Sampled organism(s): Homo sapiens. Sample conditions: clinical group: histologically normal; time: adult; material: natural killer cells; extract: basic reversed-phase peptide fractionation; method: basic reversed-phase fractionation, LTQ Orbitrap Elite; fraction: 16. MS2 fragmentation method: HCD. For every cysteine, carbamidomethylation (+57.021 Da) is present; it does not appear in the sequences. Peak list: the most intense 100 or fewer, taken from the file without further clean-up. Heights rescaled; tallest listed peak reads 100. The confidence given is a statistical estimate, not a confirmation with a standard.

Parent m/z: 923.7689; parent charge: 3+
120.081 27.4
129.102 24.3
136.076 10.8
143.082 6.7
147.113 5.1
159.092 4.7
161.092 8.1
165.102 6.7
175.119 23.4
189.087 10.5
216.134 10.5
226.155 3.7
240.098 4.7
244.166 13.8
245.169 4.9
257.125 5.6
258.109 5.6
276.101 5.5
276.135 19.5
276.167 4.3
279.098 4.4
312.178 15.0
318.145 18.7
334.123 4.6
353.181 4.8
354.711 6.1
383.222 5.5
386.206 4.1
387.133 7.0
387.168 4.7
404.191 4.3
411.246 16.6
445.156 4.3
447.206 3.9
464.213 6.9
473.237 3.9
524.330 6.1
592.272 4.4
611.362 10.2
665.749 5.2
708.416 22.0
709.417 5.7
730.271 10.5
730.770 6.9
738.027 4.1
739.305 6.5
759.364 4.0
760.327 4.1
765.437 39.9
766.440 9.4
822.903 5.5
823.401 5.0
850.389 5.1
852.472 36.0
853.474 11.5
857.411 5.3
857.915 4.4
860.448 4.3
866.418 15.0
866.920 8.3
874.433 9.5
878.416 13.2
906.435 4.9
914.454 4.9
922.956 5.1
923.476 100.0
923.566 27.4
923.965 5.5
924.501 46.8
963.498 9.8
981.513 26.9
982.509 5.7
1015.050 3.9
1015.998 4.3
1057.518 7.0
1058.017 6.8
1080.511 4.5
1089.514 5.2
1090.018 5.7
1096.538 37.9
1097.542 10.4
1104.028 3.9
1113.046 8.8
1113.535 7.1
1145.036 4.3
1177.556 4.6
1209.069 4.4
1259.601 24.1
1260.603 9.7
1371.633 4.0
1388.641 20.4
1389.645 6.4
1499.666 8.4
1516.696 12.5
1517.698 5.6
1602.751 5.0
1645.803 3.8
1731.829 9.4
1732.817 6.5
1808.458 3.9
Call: STFQQM(+15.99)WISKQEYDESGPSIVHR
Estimated confidence: secure, 99%
Modified residues: oxidation on M6 | Formula: C121H181N33O40S | Error: -0.6 ppm | Residues whose order the peaks leave open: S1-T2, F3-Q4, W7-I8
Fragment matches:
- F immonium, 120.081
- Y immonium, 136.076
- W immonium, 159.092
- a2, 161.092
- y1, 175.119
- b2, 189.087
- internal SK, 216.134
- internal QE-H2O, 240.098
- internal QQ, 257.125
- internal QE, 258.109
- internal QM(+15.99), 276.101
- internal FQ, 276.135
- internal YD, 279.098
- y2, 312.178
- b3-H2O, 318.145
- internal M(+15.99)W, 334.123
- y6++, 354.711
- y7++, 383.222
- internal KQE, 386.206
- internal FQQ, 404.191
- y3, 411.246
- internal M(+15.99)WI, 447.206
- b4, 464.213
- internal SKQE, 473.237
- y4, 524.330
- b5, 592.272
- y5, 611.362
- y6, 708.416
- y6 M+1, 709.417
- b6, 739.305
- y7, 765.437
- y7 M+1, 766.440
- y14++, 822.903
- y14++ M+1, 823.401
- y8, 852.472
- y8 M+1, 853.474
- y15-H2O++, 857.411
- y15-H2O++ M+1, 857.915
- y15++, 866.418
- y15++ M+1, 866.920
- y16-NH3++, 914.454
- y9-H2O, 963.498
- y9, 981.513
- y9 M+1, 982.509
- y17++, 1015.998
- y18-CH4SO++, 1057.518
- y18-CH4SO++ M+1, 1058.017
- y18-H2O++, 1080.511
- y18++, 1089.514
- y18++ M+1, 1090.018
- y10, 1096.538
- y10 M+1, 1097.542
- y19-NH3++, 1145.036
- y20-NH3++, 1209.069
- y11, 1259.601
- y11 M+1, 1260.603
- y12, 1388.641
- y12 M+1, 1389.645
- y13-NH3, 1499.666
- y13, 1516.696
- y13 M+1, 1517.698
- y15, 1731.829
- y15 M+1, 1732.817